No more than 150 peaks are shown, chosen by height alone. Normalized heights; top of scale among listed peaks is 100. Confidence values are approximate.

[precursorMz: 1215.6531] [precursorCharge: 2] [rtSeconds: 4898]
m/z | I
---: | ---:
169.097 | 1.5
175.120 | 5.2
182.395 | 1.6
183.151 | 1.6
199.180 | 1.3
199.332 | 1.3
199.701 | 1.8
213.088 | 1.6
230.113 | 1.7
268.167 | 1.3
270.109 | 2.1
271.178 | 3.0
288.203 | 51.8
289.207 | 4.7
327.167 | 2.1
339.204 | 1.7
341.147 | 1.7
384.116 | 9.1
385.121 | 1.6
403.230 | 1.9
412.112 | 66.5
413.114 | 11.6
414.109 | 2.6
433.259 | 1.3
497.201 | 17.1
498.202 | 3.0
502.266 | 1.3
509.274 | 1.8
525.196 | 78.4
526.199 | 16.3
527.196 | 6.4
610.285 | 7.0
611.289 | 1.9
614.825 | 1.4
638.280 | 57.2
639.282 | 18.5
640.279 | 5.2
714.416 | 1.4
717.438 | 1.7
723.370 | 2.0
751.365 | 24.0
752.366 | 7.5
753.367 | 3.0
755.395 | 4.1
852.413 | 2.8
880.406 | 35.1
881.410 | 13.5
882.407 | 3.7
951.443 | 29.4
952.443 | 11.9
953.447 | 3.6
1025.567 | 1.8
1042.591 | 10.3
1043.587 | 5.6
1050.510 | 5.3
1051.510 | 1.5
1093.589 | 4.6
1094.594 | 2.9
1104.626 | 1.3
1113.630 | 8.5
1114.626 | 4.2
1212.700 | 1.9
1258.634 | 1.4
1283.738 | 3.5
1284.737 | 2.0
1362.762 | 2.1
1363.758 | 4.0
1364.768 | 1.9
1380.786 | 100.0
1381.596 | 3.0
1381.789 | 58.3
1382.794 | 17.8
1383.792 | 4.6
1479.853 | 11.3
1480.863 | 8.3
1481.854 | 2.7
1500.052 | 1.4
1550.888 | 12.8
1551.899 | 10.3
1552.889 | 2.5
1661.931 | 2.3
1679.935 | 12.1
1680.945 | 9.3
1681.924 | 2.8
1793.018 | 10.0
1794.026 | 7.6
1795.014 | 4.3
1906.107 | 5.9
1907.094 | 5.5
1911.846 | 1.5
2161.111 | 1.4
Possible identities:
  C(+39.99)MHLLLEAVPAVAPQTSILDLR: likely
Precursor neutral mass: 2429.292 Da
Peaks accounted for: y1+ = 175.120 | y2+ = 288.203 | y3+ = 403.230 | y9+ = 1042.591 | y10+ = 1113.630 | y11+ = 1212.700 | y12+ = 1283.738 | y13+ = 1380.786 | y14+ = 1479.853 | y15+ = 1550.888 | y16+ = 1679.935 | y17+ = 1793.018 | y18+ = 1906.107 | b3+ = 412.112 | b4+ = 525.196 | b5+ = 638.280 | b6+ = 751.365 | b7+ = 880.406 | b8+ = 951.443 | b9+ = 1050.510 | y2-NH3+ = 271.178 | y9-NH3+ = 1025.567 | y13-H2O+ = 1362.762 | y13-NH3+ = 1363.758 | y16-H2O+ = 1661.931 | a3+ = 384.116 | a4+ = 497.201 | a5+ = 610.285 | a6+ = 723.370 | a7+ = 852.413 | internal PA = 169.097 | internal QT = 230.113 | internal AVP = 268.167 | internal PQT = 327.167 | internal AVPA = 339.204 | y2+ 13C = 289.207 | a3+ 13C = 385.121 | b3+ 13C = 413.114 | a4+ 13C = 498.202 | b4+ 13C = 526.199 | a5+ 13C = 611.289 | b5+ 13C = 639.282 | b6+ 13C = 752.366 | b6+ 13C2 = 753.367 | b7+ 13C = 881.410 | b7+ 13C2 = 882.407 | b8+ 13C = 952.443 | b8+ 13C2 = 953.447 | y9+ 13C = 1043.587 | b9+ 13C = 1051.510 | y10+ 13C = 1114.626 | y12+ 13C = 1284.737 | y13-NH3+ 13C = 1364.768 | y13+ 13C = 1381.789 | y13+ 13C2 = 1382.794 | y13+ 13C3 = 1383.792 | y14+ 13C = 1480.863 | y14+ 13C2 = 1481.854 | y15+ 13C = 1551.899 | y15+ 13C2 = 1552.889 | y16+ 13C = 1680.945 | y17+ 13C = 1794.026

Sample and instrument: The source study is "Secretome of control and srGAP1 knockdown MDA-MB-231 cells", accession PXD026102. The sample material stems from Homo sapiens. Recorded for this sample: strain: MDA-MB-231; material: conditioned medium (secretome); health: breast cancer; time: 48 h conditioning. Enzyme: trypsin. The instrument in this experiment was Q Exactive HF.